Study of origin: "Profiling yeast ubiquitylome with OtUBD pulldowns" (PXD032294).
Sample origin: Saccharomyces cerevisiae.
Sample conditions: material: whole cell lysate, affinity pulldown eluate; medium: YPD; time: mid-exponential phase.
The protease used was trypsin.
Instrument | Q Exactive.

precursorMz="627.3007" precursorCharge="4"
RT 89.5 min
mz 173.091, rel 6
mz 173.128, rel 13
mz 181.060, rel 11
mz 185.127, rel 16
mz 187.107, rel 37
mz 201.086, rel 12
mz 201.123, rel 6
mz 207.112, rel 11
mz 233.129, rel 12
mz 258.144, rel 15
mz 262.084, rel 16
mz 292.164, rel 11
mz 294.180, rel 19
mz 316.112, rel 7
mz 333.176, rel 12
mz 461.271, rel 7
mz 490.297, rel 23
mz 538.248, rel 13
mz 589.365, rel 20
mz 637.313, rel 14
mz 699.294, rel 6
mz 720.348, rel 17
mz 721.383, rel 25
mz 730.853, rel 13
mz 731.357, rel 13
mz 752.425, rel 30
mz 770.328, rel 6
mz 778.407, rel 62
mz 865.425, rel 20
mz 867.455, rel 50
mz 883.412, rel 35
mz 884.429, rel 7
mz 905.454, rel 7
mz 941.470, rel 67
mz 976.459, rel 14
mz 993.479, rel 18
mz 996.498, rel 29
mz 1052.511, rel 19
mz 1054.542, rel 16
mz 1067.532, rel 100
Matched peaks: [(333.176, "y3"), (461.271, "y4"), (721.383, "y6"), (778.407, "y7"), (941.470, "y8"), (1054.542, "y9"), (730.853, "y13 2+"), (185.127, "b2"), (720.348, "b6"), (883.412, "b7"), (258.144, "y2-H2O"), (731.357, "y13 2+ isotope")]
Best hit: IAYKEDYYTGTM[+15.9949]IYGPYKGEK, probability 99%
Modifications: oxidation on M12 | Calculated mass: 2505.1774 Da | Precursor error: -1.5 ppm | Explained intensity: 36% | Bonds covered: 10 of 20 | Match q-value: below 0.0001 | Source protein: Leucine--tRNA ligase, cytoplasmic (CDC60, P26637) | Residues whose order the peaks leave open: I1-A2, Y3-D6, T9-M12, P16-Y17, G19-K21
Likely interfering peptide: SVAEDYVTTLR (2+), giving b2 187.107, y4 490.297, y5 589.365, y6 752.425, y7 867.455, y8 996.498, y9 1067.532